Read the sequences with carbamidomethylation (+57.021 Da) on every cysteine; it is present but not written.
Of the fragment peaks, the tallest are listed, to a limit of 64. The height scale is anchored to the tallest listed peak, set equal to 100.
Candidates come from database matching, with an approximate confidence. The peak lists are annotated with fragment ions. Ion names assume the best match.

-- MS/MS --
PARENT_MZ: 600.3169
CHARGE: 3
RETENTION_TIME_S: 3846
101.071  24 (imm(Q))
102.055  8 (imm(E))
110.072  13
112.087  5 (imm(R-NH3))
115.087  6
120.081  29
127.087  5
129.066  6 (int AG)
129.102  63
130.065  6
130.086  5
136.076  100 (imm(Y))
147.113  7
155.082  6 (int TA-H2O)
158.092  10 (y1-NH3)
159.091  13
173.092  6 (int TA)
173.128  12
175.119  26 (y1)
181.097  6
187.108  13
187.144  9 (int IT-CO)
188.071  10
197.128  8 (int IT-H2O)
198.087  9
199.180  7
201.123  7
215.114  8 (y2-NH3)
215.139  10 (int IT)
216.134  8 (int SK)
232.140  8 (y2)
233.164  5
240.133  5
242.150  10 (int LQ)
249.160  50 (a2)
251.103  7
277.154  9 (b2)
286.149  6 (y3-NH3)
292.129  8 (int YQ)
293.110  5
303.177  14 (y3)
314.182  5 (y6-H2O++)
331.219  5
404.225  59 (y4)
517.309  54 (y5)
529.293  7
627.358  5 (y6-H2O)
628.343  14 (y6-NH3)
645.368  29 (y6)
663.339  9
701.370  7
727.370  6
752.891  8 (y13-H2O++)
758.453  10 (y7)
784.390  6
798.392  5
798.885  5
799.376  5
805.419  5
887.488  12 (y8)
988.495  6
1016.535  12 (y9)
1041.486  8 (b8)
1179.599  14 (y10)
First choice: LYQSKYEELQITAGR (99%)
Modified residues: none
Calculated mass: 1797.9261 Da
Intensity explained: 66%
Bond coverage: 11 of 14
Source protein: Keratin, type II cytoskeletal 1 (KRT1, P04264)
Organism: Homo sapiens

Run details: The specimen is from Homo sapiens. Sample conditions: material: peripheral blood mononuclear cells; treatment: inflammatory stimulation plus dexamethasone; extract: cytoplasmic proteins. Fragmentation by HCD.